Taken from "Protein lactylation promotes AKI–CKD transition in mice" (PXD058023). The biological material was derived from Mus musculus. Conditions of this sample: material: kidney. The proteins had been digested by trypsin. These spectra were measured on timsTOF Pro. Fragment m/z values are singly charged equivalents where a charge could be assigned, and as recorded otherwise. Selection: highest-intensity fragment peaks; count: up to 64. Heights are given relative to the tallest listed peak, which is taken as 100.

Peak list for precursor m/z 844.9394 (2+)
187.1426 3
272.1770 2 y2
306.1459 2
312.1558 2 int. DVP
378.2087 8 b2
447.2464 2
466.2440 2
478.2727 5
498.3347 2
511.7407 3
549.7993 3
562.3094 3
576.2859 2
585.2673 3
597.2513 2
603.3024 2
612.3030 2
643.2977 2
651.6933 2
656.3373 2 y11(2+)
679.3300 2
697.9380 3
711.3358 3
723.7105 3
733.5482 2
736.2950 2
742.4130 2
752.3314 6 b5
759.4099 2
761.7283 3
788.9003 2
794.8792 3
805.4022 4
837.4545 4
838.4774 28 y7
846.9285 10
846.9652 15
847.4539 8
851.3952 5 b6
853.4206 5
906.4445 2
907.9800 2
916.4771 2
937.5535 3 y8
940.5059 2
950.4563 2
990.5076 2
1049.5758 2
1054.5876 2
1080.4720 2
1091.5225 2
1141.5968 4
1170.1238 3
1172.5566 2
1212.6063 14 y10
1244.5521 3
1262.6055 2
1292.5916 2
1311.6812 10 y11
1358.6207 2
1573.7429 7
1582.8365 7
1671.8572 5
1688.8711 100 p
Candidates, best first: {"YK(+86.04)VC(+57.02)DVPLDQLPR": "toss-up, 40%"}